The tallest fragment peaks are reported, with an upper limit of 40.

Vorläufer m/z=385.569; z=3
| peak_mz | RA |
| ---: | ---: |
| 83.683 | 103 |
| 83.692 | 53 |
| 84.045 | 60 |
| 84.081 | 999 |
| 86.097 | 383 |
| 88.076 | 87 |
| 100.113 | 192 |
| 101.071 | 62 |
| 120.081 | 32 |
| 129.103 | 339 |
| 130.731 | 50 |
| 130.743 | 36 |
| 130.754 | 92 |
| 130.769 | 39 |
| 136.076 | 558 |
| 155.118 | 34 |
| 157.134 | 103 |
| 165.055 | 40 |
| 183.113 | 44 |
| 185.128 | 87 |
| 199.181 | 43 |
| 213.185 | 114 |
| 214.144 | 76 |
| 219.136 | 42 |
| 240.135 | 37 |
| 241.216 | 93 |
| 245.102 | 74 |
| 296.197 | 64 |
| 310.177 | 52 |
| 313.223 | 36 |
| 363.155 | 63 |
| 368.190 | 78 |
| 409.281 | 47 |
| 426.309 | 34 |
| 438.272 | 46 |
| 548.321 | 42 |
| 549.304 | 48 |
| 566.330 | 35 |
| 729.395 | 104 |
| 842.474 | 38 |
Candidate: KALIYQKKY [99%]
Elemental formula: C56H91N13O13
Calculated mass: 1153.6859 Da
Order not fixed by the main ion series: K1-L3, K8-Y9
Annotation: {"310.177": "y2 +KY", "438.272": "y3 +K", "566.330": "y4 +Q", "729.395": "y5 +Y", "842.474": "y6 +I", "313.223": "b3 +KAL", "426.309": "b4 +I", "548.321": "y4-H2O", "549.304": "y4-NH3", "183.113": "b2-NH3", "296.197": "b3-NH3", "409.281": "b4-NH3", "84.045": "immonium Q-NH3", "84.081": "immonium K-NH3", "86.097": "immonium L/I", "101.071": "immonium Q", "136.076": "immonium Y"}

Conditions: Sample organism: Homo sapiens. Take into account that no protease digestion was applied to these peptides. Analysis was carried out on Q Exactive HF.